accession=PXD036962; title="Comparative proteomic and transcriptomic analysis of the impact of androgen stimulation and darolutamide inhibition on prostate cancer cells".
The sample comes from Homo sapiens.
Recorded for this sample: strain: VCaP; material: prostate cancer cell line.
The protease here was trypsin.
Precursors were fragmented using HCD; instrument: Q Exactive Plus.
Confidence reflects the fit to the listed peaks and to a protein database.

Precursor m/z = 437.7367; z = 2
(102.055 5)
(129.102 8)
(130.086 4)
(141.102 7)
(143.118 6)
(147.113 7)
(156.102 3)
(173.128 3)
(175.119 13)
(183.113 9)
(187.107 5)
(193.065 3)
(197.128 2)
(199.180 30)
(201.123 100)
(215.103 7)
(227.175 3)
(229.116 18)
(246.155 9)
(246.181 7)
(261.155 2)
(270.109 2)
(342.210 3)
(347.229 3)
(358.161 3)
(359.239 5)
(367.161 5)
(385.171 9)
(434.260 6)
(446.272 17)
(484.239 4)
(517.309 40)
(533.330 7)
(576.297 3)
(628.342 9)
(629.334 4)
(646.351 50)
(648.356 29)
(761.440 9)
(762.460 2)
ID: DLEASIAR
P(correct): 99%
Mods: none
Chemical formula: C36H63N11O14
Calculated mass: 873.4556 Da
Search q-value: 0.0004
Taxon: Homo sapiens
Observed mass: 873.459 Da
Ions assigned:
175.12,y1
246.16,y2
359.24,y3
446.27,y4
517.31,y5
646.35,y6
229.12,b2
358.16,b3
342.21,y3-NH3
628.34,y6-H2O
201.12,a2
102.06,Imm-E